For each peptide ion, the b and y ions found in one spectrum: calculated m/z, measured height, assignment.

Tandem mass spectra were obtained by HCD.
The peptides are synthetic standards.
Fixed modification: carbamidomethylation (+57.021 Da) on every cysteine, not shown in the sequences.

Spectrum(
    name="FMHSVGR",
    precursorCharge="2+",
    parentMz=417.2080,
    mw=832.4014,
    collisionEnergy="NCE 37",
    mz=np.array([175.1190,232.1404,278.1535,331.2088,343.6738,416.1751,418.2408,555.2997,686.3403]),
    RelativeIntensity=np.array([19,8,44,18,3,3,100,50,9]),
    ion=["y1","y2","y5++","y3","y6++","b3","y4","y5","y6"]
)

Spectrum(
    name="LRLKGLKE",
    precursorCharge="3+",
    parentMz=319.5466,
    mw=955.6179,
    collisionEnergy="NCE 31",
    mz=np.array([148.0604,270.1924,276.1554,284.7001,341.2421,383.2765,389.2395,405.2896,422.2742,446.2609,511.3715,568.3929,574.3559,681.4770]),
    RelativeIntensity=np.array([43,100,62,14,14,24,5,16,9,31,26,30,7,18]),
    ion=["y1","b2","y2","b5++","b6++","b3","y3","b7++","y7++","y4","b4","b5","y5","b6"]
)

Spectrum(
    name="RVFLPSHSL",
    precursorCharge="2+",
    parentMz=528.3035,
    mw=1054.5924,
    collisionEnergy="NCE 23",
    mz=np.array([110.0706,132.1019,219.1339,356.1928,403.2452,419.2401,443.2249,462.7561,516.3293,540.2776,613.3820,653.3617,700.4141,837.4730]),
    RelativeIntensity=np.array([9,3,12,10,3,68,3,100,27,20,3,3,26,15]),
    ion=["H immonium","y1","y2","y3","b3","b7++","y4","b8++","b4","y5","b5","y6","b6","b7"]
)

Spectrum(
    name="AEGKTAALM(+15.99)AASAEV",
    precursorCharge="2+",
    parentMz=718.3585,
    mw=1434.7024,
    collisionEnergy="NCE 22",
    mz=np.array([118.0863,201.0870,247.1288,258.1085,318.1660,386.2034,405.1980,445.2260,476.2351,480.7446,487.2511,516.2631,547.2722,558.2882,559.7792,595.2977,618.3187,629.3253,659.8190,682.8400,694.3076,742.4094,807.3917,878.4288,889.4448,960.4819,1031.5190,1050.5135,1118.5510,1189.5881,1235.6300,1318.6307]),
    RelativeIntensity=np.array([1,20,23,1,13,3,19,6,8,19,3,30,10,14,24,18,10,16,100,1,15,21,7,3,16,10,27,1,14,18,4,2]),
    ion=["y1","b2","y2","b3","y3","b4","y4","b9++","y5","b10++","b5","b11++","y6","b6","b12++","b13++","y13++","b7","b14++","y14++","y7","b8","y8","y9","b9","b10","b11","y11","b12","b13","y13","b14"]
)

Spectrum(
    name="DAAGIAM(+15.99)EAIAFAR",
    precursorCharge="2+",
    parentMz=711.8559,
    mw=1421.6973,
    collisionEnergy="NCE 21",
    mz=np.array([175.1190,187.0713,246.1561,258.1085,315.1299,393.2245,428.2140,462.7340,464.2616,498.2526,499.2511,554.7946,577.3456,583.3054,618.8239,646.2865,648.3828,654.3425,775.3291,777.4254,846.3662,924.4608,959.4503,995.4979,1030.4874,1108.5819,1165.6034,1177.5558,1236.6405,1248.5929]),
    RelativeIntensity=np.array([6,11,22,13,53,24,51,2,41,9,15,6,17,25,43,7,15,2,7,15,9,29,13,100,8,7,12,6,2,2]),
    ion=["y1","b2","y2","b3","b4","y3","b5","y8++","y4","y9++","b6","y10++","y5","y11++","y12++","b7","y6","y13++","b8","y7","b9","y8","b10","y9","b11","y10","y11","b12","y12","b13"]
)

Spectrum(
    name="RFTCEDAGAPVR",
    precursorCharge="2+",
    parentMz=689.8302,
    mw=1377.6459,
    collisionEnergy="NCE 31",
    mz=np.array([175.1190,304.1768,371.2401,405.2245,440.6845,442.2773,469.1953,499.2987,504.7138,570.3358,685.3628,694.2977,809.3246,814.4053,880.3618,937.3832,1008.4203,1075.4836,1105.4731,1204.5415,1222.5521]),
    RelativeIntensity=np.array([39,2,7,2,2,2,3,4,2,100,10,7,70,3,3,8,29,7,1,11,11]),
    ion=["y1","b2","y3","b3","b7++","y4","b8++","y5","b9++","y6","y7","b5","b6","y8","b7","b8","b9","y10","b10","b11","y11"]
)

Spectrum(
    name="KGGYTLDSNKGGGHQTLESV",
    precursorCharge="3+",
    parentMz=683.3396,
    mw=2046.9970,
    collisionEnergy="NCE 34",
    mz=np.array([118.0863,136.0744,186.1237,205.1183,334.1609,368.1872,406.2085,407.2087,411.7032,447.2449,464.2302,507.2562,532.7722,561.2829,589.7936,618.3044,620.3402,657.3259,686.8339,714.8393,735.3672,750.8631,771.3813,801.3870,813.4101,822.3992,857.9290,922.4503,936.4421,960.4583,965.9663,984.4745,1064.5371,1235.6014]),
    RelativeIntensity=np.array([51,19,8,100,6,1,20,2,1,3,17,17,1,5,3,2,17,1,65,3,44,22,3,21,5,12,14,12,12,2,2,7,2,2]),
    ion=["y1","Y immonium","b2","y2","y3","b7++","b4","y7++","b8++","y4","y9++","b5","b10++","b11++","b12++","b13++","b6","y13++","b14++","y14++","b7","b15++","y15++","b16++","y7","b8","b17++","b18++","b9","y19++","b19++","y10","b10","b13"]
)

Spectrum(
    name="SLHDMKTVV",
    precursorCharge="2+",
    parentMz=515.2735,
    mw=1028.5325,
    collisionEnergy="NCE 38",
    mz=np.array([118.0863,201.1234,217.1547,318.2024,338.1823,356.6760,407.1998,415.2155,446.2973,453.2092,456.7340,471.7575,577.3378,584.2497,692.3647,712.3447,813.3923,829.4236,912.4608]),
    RelativeIntensity=np.array([21,40,31,2,52,26,17,36,10,100,3,3,4,42,5,37,16,10,2]),
    ion=["y1","b2","y2","y3","b3","b6++","b7++","y7++","y4","b4","b8++","y8++","y5","b5","y6","b6","b7","y7","b8"]
)